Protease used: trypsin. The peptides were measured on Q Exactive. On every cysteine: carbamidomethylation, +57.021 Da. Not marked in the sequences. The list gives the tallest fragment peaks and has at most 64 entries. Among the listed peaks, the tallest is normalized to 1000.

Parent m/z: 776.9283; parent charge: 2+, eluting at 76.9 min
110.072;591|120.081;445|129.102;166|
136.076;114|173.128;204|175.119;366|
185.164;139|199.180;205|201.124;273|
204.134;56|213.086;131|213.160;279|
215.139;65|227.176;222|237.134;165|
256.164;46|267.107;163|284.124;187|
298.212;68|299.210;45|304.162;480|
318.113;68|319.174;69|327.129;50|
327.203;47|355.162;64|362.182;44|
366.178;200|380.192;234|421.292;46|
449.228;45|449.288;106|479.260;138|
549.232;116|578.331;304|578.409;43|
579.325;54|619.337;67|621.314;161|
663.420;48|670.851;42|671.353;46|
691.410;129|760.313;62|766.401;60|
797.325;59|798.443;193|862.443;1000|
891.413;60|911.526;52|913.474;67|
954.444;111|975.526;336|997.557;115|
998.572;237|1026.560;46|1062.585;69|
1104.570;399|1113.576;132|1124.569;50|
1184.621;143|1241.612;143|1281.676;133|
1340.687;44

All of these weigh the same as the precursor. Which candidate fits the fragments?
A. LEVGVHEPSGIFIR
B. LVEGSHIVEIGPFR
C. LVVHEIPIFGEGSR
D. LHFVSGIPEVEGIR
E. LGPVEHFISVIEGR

Answer: C

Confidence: 99%
Fragment assignments: imm. H (110.072), imm. F (120.081), y1 (175.119), a2 (185.164), b2 (213.160), int(VH) (237.134), int(HE) (267.107), y3 (319.174), int(HEI-H2O) (362.182), int(VHE) (366.178), int(HEI) (380.192), a4 (421.292), b4 (449.288), y9-H2O^2 (479.260), b5 (578.331), y11^2 (621.314), a6 (663.420), y12^2 (670.851), y12^2+i (671.353), b6 (691.410), y8 (862.443), y9 (975.526), y10 (1104.570), y11 (1241.612), y12 (1340.687)